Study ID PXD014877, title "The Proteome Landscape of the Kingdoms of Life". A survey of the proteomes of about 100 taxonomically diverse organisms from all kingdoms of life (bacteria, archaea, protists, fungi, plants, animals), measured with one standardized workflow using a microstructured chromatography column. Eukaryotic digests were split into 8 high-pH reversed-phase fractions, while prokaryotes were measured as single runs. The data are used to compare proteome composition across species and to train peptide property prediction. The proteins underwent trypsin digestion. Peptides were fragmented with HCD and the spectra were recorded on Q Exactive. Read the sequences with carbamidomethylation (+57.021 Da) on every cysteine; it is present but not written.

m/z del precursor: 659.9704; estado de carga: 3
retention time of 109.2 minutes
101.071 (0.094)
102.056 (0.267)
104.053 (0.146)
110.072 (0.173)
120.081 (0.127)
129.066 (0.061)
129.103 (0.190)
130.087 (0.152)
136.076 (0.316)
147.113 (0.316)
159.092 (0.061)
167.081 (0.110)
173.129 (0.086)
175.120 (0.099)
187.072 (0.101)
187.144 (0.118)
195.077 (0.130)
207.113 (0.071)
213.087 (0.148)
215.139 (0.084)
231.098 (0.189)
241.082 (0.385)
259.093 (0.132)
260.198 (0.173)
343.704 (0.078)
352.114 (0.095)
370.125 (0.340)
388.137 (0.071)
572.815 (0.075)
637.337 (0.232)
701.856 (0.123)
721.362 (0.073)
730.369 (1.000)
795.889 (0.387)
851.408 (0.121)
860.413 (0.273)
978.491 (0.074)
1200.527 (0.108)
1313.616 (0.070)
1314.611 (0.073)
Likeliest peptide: EEEMGEEEEVEREIIK (99%)
Elemental formula: C81H132N20O35S; Theoretical neutral mass: 1976.8885 Da; Precursor mass error: +0.5 ppm; Explained intensity: 70%; Bond coverage: 9 of 15; Observed mass: 1976.889 Da; Order not shown by the fragments: E8-E13
Peak labels: a1 102.056 | Imm-M 104.053 | y1-H2O 129.103 | y1-NH3 130.087 | y1 147.113 | internal-GE 187.072 | y3(2+) 187.144 | a2 231.098 | b2-H2O 241.082 | b2 259.093 | y2 260.198 | b3-H2O 370.125 | b3 388.137 | y9(2+) 572.815 | y10(2+) 637.337 | y11(2+) 701.856 | y12-H2O(2+) 721.362 | y12(2+) 730.369 | y13(2+) 795.889 | y14-H2O(2+) 851.408 | y14(2+) 860.413